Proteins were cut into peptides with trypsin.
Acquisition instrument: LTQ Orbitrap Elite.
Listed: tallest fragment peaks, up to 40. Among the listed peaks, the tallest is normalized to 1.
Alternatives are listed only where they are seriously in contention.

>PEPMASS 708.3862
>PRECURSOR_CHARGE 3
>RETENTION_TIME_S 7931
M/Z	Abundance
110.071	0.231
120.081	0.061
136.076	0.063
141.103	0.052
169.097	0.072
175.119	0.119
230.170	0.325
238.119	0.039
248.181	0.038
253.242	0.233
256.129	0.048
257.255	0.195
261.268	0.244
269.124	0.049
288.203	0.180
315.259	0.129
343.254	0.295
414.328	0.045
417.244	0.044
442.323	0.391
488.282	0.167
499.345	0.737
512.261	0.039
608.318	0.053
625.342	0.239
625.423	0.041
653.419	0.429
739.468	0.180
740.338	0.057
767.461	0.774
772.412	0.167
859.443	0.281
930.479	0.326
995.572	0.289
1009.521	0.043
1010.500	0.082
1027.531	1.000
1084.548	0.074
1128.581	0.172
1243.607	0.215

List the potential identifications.
#1 [+229.1629]-IVGPGNLDTPASFHAELR (prob. 0.99)

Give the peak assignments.
imm. H	110.071
imm. F	120.081
internal PA-CO	141.103
internal PA	169.097
y1	175.119
cleaved tag	230.170
internal PAS-H2O	238.119
internal PAS	256.129
internal PGN	269.124
y2	288.203
a1	315.259
b1	343.254
a2	414.328
y3	417.244
b2	442.323
y4	488.282
b3	499.345
y5-NH3	608.318
y5	625.342
a5	625.423
b5	653.419
a6	739.468
b6	767.461
y6	772.412
y7	859.443
y8	930.479
b8	995.572
y9-H2O	1009.521
y9-NH3	1010.500
y9	1027.531
y10	1128.581
y11	1243.607

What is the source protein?
Diaphanous 2 (MGAL_10B076882, A0A8B6H362), residues 98 to 115.

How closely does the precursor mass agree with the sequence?
That is an error of -0.3 ppm, since the calculated m/z is 708.3864.

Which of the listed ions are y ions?
y1, y2, y3, y4, y5, y6, y7, y8, y9, y10 and y11.